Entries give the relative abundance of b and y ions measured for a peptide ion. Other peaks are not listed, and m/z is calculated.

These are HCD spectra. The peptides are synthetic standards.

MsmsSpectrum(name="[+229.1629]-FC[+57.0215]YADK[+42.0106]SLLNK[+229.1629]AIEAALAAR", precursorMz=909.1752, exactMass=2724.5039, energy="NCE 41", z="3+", peak_list=[(175.119,100,"y1"),(246.156,16,"y2"),(317.193,17,"y3"),(377.239,71,"b1"),(430.277,17,"y4"),(501.314,19,"y5"),(528.755,8,"b6++"),(537.269,64,"b2"),(572.352,58,"y6"),(621.890,7,"y10++"),(678.912,11,"y11++"),(700.333,28,"b3"),(735.454,8,"y12++"),(771.370,27,"b4"),(791.996,7,"y13++"),(814.478,28,"y8"),(885.515,31,"y9"),(920.565,13,"y15++"),(1056.502,14,"b6"),(1143.534,18,"b7"),(1256.618,9,"b8"),(1356.816,9,"y11")])

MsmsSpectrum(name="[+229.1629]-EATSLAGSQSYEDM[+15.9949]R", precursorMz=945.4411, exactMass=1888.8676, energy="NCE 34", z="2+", peak_list=[(175.119,30,"y1"),(322.154,100,"y2"),(359.213,70,"b1"),(430.250,47,"b2"),(437.181,9,"y3"),(531.298,37,"b3"),(566.224,2,"y4"),(618.330,42,"b4"),(731.414,49,"b5"),(802.451,47,"b6"),(816.319,4,"y6"),(859.472,18,"b7"),(946.504,16,"b8"),(1074.563,12,"b9"),(1088.431,5,"y9"),(1159.468,5,"y10"),(1161.595,7,"b10"),(1272.552,2,"y11"),(1324.658,2,"b11"),(1359.584,2,"y12"),(1453.701,5,"b12"),(1460.632,2,"y13"),(1568.728,14,"b13")])

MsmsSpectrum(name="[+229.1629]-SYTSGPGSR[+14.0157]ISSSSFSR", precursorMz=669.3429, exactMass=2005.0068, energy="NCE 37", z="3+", peak_list=[(175.119,100,"y1"),(262.151,15,"y2"),(317.202,46,"b1"),(409.219,9,"y3"),(480.266,30,"b2"),(496.251,11,"y4"),(520.778,5,"y9++"),(568.799,13,"b9++"),(581.313,32,"b3"),(583.283,10,"y5"),(625.341,3,"b10++"),(641.331,17,"y12++"),(668.345,42,"b4"),(668.857,10,"b11++"),(712.373,7,"b12++"),(713.358,23,"y14++"),(725.367,100,"b5"),(755.889,24,"b13++"),(757.348,90,"y7"),(763.882,20,"y15++"),(799.405,42,"b14++"),(845.413,24,"y16++"),(870.432,65,"y8"),(872.939,16,"b15++"),(879.441,23,"b7"),(916.455,46,"b16++"),(966.473,21,"b8"),(1336.706,5,"b11")])